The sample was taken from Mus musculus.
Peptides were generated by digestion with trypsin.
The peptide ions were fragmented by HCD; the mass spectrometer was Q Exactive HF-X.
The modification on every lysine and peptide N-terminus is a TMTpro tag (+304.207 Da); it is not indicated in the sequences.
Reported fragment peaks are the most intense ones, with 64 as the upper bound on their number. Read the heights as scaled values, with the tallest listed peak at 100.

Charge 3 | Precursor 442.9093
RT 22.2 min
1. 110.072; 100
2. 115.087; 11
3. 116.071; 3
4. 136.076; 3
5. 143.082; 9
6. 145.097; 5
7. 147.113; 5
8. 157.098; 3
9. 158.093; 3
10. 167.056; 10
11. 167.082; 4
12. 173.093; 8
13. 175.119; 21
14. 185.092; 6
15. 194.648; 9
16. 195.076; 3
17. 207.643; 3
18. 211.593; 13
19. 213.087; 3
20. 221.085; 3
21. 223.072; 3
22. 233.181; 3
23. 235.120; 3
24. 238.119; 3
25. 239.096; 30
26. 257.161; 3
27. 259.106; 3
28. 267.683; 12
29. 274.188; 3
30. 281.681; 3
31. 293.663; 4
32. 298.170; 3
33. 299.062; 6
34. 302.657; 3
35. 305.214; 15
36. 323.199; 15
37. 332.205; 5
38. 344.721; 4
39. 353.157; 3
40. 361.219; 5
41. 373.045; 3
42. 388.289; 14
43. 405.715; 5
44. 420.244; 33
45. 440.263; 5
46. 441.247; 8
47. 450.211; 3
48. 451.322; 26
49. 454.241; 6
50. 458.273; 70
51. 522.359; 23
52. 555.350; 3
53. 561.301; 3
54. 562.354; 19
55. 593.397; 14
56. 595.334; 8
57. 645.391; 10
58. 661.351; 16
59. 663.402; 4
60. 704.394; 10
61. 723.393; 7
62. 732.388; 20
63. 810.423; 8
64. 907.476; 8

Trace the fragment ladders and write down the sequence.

The neutral mass of the precursor (m/z 442.9093, 3+) is 1325.706 Da.

y-ion series, C-terminus onward, starting at 19.018 (water plus a proton):
y1 175.119: +156.101 = R
y2 274.188: +99.069 = V
y3 361.219: +87.031 = S
y4 458.273: +97.054 = P
y5 595.334: +137.061 = H
y ion 723.393: +128.059 = a gap consistent with Q, or A + G
y ion 810.423: +87.030 = S
y ion 907.476: +97.053 = P
Going from the last y ion to the whole peptide (MH+): 419.24 = D with the terminal +304.21

b ladder as read from the N-terminus, with a proton (1.007) as the base:
b1 420.244: +419.237 = D with the terminal +304.21
b ion 661.351: +241.107 = an open gap
b ion 732.388: +71.037 = A

Across the two ladders, b 661.351 to the complement of y 723.393: 57.02 = G

Answer: the peptide is DPSGAHPSVR, with calculated mass 1325.701 Da.

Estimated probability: 0.99
Peak assignments:
175.119	y1
274.188	y2
361.219	y3
458.273	y4
595.334	y5
298.170	y5^2
723.393	y7
810.423	y8
405.715	y8^2
907.476	y9
454.241	y9^2
420.244	b1
661.351	b4
732.388	b5
158.093	y1-17
257.161	y2-17
440.263	y4-18
441.247	y4-17
704.394	a5
157.098	PS-28 internal
167.082	PS-18 internal
185.092	PS internal
235.120	HP internal
353.157	SGAH internal
450.211	PSGAH internal
110.072	immonium H
305.214	intact tag